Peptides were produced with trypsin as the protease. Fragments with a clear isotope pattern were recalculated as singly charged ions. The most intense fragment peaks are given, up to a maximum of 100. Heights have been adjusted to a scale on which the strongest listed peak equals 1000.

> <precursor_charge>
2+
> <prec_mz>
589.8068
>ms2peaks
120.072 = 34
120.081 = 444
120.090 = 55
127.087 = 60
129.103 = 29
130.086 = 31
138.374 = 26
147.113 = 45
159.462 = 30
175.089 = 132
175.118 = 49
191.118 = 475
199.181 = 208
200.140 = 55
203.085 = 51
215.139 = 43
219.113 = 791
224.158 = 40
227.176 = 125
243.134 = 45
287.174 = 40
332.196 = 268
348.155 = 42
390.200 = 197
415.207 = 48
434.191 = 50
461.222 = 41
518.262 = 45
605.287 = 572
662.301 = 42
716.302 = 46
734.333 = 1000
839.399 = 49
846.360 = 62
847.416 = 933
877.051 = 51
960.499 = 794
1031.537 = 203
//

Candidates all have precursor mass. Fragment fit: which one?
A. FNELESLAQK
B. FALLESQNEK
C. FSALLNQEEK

Choice B, FALLESQNEK. Matching b and y ions: 2 for A, 10 for B and 2 for C.

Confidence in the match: near certain, 99%
Matched peaks: 120.081 -> immonium F; 129.103 -> y1-H2O+; 130.086 -> y1-NH3+; 147.113 -> y1+; 191.118 -> a2+; 199.181 -> int. LL-CO; 215.139 -> int. LE-CO; 219.113 -> b2+; 227.176 -> int. LL; 243.134 -> int. LE; 332.196 -> b3+; 390.200 -> y3+; 415.207 -> y7-H2O++; 518.262 -> y4+; 605.287 -> y5+; 734.333 -> y6+; 847.416 -> y7+; 960.499 -> y8+; 1031.537 -> y9+